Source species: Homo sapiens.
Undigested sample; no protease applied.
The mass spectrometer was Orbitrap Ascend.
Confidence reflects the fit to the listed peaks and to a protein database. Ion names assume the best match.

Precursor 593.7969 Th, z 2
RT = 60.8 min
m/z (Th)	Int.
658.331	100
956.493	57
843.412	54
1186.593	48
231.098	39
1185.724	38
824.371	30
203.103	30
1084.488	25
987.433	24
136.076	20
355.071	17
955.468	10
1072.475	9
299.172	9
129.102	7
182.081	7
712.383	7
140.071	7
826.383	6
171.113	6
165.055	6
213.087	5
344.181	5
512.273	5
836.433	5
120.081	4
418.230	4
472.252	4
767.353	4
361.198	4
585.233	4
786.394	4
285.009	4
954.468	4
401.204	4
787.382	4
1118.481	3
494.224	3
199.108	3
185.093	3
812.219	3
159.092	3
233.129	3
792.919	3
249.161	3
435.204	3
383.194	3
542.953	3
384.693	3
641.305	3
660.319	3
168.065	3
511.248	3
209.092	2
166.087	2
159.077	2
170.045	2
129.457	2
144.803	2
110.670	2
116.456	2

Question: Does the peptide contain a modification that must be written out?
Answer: None to report.

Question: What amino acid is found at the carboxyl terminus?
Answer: Tryptophan, W.

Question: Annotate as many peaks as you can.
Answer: 361.198 -> y2, 658.331 -> y5, 786.394 -> y6, 843.412 -> y7, 956.493 -> y8, 231.098 -> b2, 344.181 -> b3, 401.204 -> b4, 641.305 -> y5-NH3, 384.693 -> y6-H2O++, 213.087 -> b2-H2O, 383.194 -> b4-H2O, 511.248 -> b5-H2O, 203.103 -> a2, 1186.593 -> parent, 171.113 -> LG internal, 299.172 -> LGQ internal, 159.092 -> imm(W)

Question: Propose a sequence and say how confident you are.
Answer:
  TELGQPAERW (0.99)
Apparently also in the isolation window: TPYGGQFERM, charge 2, m/z 593.27; its peaks: 199.108 -> b2, 435.204 -> y3, 767.353 -> y6, 824.371 -> y7, 987.433 -> y8, 1084.488 -> y9